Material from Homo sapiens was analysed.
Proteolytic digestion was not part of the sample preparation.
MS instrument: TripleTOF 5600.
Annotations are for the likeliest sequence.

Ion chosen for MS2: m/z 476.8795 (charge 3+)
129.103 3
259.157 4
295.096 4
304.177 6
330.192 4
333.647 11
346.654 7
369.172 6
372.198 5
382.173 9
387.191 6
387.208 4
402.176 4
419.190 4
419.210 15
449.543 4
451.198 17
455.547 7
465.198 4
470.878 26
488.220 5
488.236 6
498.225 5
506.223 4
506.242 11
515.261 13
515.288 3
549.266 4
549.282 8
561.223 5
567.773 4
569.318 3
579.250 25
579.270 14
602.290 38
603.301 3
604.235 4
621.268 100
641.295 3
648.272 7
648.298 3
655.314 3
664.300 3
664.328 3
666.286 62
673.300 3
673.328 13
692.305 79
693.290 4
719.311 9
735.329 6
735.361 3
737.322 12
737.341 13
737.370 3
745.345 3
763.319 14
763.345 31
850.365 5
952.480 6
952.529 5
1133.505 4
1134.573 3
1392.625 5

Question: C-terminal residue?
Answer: The residue is glutamate (E).

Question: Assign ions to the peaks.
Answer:
295.096 y2 +M(+15.99)E
451.198 y3 +R
579.250 y4 +Q
666.286 y5 +S
333.647 y5²⁺
737.322 y6 +A
369.172 y6²⁺
304.177 b2 +RF
419.210 b3 +D
506.242 b4 +S
621.268 b5 +D
692.305 b6 +A
346.654 b6²⁺
763.345 b7 +A
382.173 b7²⁺
850.365 b8 +S
1134.573 b10 +QR
567.773 b10²⁺
641.295 b11²⁺ +M(+15.99)
515.261 y4-CH4SO
602.290 y5-CH4SO
648.272 y5-H2O
673.328 y6-CH4SO
719.311 y6-H2O
402.176 b3-NH3
488.220 b4-H2O
604.235 b5-NH3
745.345 b7-H2O
664.300 a6
455.547 precursor-CH4SO³⁺
470.878 precursor-H2O³⁺
372.198 int(SQR)
603.301 y5-CH4SO+i

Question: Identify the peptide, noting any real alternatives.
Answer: RFDSDAASQRM(+15.99)E
Conf.: confident, 99%

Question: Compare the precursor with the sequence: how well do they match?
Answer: Error in ppm: +4.7 (calculated m/z 476.8773).

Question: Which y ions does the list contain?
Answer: y2, y3, y4, y5 and y6.

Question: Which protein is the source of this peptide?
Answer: HLA class I histocompatibility antigen, A alpha chain (HLA-A, P04439), residues 59 to 70.

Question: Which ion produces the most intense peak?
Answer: m/z 621.268 represents b5, namely the first 5 residues (RFDSD), charge 1+.